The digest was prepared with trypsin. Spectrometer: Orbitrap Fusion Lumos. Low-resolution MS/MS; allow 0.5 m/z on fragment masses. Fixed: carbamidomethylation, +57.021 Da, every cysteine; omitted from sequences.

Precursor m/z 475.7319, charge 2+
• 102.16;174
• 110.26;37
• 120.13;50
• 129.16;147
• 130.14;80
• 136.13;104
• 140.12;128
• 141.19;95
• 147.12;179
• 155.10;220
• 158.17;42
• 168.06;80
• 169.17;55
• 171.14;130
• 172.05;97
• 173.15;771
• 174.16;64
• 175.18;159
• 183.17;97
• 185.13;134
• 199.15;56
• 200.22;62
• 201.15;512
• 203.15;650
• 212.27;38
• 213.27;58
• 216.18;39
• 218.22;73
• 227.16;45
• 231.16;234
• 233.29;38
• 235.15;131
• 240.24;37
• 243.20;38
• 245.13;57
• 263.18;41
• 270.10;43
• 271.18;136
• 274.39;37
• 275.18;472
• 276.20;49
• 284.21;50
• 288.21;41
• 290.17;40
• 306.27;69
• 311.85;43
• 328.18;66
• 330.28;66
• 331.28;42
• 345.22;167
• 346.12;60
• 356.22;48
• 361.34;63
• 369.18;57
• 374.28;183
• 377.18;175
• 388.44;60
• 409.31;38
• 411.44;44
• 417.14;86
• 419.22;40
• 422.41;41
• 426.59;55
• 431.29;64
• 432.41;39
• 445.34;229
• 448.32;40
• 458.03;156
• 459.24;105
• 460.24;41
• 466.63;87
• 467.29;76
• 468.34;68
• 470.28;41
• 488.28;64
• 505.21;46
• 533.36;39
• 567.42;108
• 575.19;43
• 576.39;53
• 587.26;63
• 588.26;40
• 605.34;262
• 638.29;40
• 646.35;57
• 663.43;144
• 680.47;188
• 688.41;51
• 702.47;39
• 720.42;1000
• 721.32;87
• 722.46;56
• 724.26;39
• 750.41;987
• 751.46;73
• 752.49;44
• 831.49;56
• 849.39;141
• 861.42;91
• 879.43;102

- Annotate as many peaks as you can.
  147.12 (y1+), 218.22 (y2+), 275.18 (y3+), 374.28 (y4+), 445.34 (y5+), 663.43 (y6+), 750.41 (y7+), 879.43 (y8+), 201.15 (b2+), 288.21 (b3+), 129.16 (y1-H2O+), 200.22 (y2-H2O+), 646.35 (y6-NH3+), 861.42 (y8-H2O+), 183.17 (b2-H2O+), 270.10 (b3-H2O+), 488.28 (b4-H2O+), 173.15 (a2+), 466.63 (precursor-H2O++), 751.46 (y7+ isotope)

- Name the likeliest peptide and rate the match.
  AESW(+31.99)AVGAK
How sure: 90%

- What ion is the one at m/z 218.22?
  The annotation at m/z 218.22 is y2+, which stands for the last 2 residues (AK), charge 1+.

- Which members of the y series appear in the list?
  y1, y2, y3, y4, y5, y6, y7 and y8.